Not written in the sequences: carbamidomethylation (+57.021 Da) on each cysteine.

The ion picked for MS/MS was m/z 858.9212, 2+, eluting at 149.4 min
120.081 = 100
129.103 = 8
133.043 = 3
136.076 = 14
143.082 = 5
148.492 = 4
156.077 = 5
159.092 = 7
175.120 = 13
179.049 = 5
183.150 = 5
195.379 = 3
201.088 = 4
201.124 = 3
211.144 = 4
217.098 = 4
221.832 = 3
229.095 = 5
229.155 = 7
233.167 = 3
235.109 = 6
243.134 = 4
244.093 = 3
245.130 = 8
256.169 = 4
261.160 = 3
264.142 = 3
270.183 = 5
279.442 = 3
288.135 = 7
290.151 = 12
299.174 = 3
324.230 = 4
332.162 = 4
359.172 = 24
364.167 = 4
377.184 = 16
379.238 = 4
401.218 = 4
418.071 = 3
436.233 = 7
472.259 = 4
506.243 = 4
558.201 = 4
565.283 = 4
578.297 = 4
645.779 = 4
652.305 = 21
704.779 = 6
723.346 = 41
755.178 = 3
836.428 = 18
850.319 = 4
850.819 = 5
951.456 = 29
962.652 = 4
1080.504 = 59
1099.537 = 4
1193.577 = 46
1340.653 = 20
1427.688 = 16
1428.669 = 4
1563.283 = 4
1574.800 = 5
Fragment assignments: y1+ at 175.120, y3+ at 436.233, y5+ at 652.305, y6+ at 723.346, y7+ at 836.428, y8+ at 951.456, y9+ at 1080.504, y10+ at 1193.577, y11+ at 1340.653, y12+ at 1427.688, b2+ at 143.082, b3+ at 290.151, b4+ at 377.184, b13+ at 1428.669, b4-H2O+ at 359.172, b5-H2O+ at 506.243, internal-FS-H2O at 217.098, internal-FL-CO at 233.167, internal-FS at 235.109, internal-LE at 243.134, internal-FL at 261.160, F immonium at 120.081
Leading candidate: AAFSFLEDIASEFNR - almost certain
Modified residues: none
Precursor error: +7.2 ppm
Cleavages seen: 12 of 14
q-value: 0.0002
Source protein: Vesicle-trafficking protein SEC22b (NEMVEDRAFT_v1g165401, A7S1V0)
Position in protein: 83-97
Protein's organism: Nematostella vectensis
Observed mass: 1715.828 Da

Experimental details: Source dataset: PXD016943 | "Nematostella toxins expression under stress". The sample derives from Nematostella vectensis. The sample: material: whole polyps (3 females pooled); strain: North Carolina population; treatment: control (20 °C, normal conditions). Digestion enzyme: trypsin. For these measurements the instrument was Q Exactive and fragmentation was done by HCD.